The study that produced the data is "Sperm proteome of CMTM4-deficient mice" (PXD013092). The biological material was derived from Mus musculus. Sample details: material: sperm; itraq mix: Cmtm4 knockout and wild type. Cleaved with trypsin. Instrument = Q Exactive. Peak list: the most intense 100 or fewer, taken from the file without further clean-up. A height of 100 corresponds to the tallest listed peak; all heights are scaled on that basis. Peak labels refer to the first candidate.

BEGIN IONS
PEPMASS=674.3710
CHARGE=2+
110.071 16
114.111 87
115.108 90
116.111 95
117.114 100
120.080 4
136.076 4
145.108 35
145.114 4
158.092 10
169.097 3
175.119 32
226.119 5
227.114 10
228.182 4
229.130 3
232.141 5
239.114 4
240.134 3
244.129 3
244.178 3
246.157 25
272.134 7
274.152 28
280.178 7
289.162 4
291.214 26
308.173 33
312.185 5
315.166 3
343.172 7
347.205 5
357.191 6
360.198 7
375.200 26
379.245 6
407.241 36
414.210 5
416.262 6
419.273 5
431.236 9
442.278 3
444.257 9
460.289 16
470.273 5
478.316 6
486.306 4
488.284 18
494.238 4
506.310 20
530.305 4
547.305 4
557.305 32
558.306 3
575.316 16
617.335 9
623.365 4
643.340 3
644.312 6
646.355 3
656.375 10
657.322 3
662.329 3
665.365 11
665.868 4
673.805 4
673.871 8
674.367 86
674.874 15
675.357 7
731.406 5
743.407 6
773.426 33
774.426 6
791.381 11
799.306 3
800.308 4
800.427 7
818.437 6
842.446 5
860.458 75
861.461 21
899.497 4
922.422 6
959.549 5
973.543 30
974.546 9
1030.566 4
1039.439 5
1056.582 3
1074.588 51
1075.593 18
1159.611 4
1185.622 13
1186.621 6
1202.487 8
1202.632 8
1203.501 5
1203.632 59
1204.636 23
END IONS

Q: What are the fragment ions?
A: y1+ (175.12), y2+ (232.14), y3+ (289.16), y4+ (360.20), y5+ (431.24), y6+ (530.31), y7+ (617.34), y9+ (773.43), y10+ (860.46), y11+ (973.54), y12+ (1074.59), b1+ (274.15), b2+ (375.20), b3+ (488.28), b4+ (575.32), b6+ (731.41), b7+ (818.44), y1-NH3+ (158.09), y3-NH3+ (272.13), y4-NH3+ (343.17), y5-NH3+ (414.21), y10-H2O+ (842.45), y12-H2O+ (1056.58), b2-H2O+ (357.19), b3-H2O+ (470.27), b4-H2O+ (557.31), b5-H2O+ (656.38), b7-H2O+ (800.43), b8-H2O+ (899.50), a1+ (246.16), a2+ (347.21), a3+ (460.29), p-H2O++ (665.37), p++ (674.37), int. SVG-H2O (226.12), int. SVG (244.13), int. GSVA (315.17), cleaved tag (145.11), tag reporter (114.11), tag reporter (115.11), tag reporter (116.11), tag reporter (117.11), b4-H2O+ M+1 (558.31), p-H2O++ M+1 (665.87), p++ M+1 (674.87), y9+ M+1 (774.43), y10+ M+1 (861.46), y11+ M+1 (974.55), y12+ M+1 (1075.59)

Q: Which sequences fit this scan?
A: [iTRAQ4plex]-ETLSVGSVAAGGR - 99%

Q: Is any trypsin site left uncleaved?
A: There are none.

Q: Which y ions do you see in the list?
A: y1, y2, y3, y4, y5, y6, y7, y9, y10, y11 and y12.